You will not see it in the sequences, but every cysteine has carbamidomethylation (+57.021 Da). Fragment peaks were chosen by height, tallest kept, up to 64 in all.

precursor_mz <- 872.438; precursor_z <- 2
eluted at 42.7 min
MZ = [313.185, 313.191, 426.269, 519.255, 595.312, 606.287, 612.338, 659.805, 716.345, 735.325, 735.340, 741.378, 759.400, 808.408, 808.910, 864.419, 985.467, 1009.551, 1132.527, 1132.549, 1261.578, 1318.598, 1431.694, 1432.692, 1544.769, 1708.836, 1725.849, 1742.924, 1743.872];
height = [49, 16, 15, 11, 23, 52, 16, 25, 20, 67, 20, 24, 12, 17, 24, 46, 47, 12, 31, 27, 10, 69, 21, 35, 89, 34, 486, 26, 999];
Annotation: 519.255 (y(4)) | 606.287 (y(5) +S) | 735.325 (y(6) +E) | 985.467 (y(8) +LH) | 1132.549 (y(9) +F) | 1261.578 (y(10) +E) | 1318.598 (y(11) +G) | 659.805 (y(11)^2+) | 1431.694 (y(12) +L) | 716.345 (y(12)^2+) | 1544.769 (y(13) +L) | 808.408 (y(14)^2+ +A) | 313.185 (b(3) +QAL) | 426.269 (b(4) +L) | 612.338 (b(6) +GE) | 759.400 (b(7) +F) | 1009.551 (b(9) +LH) | 595.312 (b(6)-NH3) | 1743.872 (parent) | 808.910 (y(14)^2+ iso1) | 1432.692 (y(12) iso1)
Assignment: QALLGEFLHESENTR
P(correct): 99%
Molecular formula: C75H118N22O26 | Share of listed intensity explained: 71% | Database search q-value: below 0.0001 | From protein: Damage-inducible protein DinB (D1632_11055, A0A3M7LDP9) | Species: Chryseobacterium nematophagum | Precursor neutral mass: 1742.861 Da | Stretches of unproven order: L8-H9, E12-R15

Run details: The sample under study is from Chryseobacterium nematophagum. Sample conditions: material: culture supernatant (secreted proteins); genotype: wild type; time: overnight culture; extract: TCA precipitation. Protein digestion was performed with trypsin. Mass spectrometer: timsTOF HT.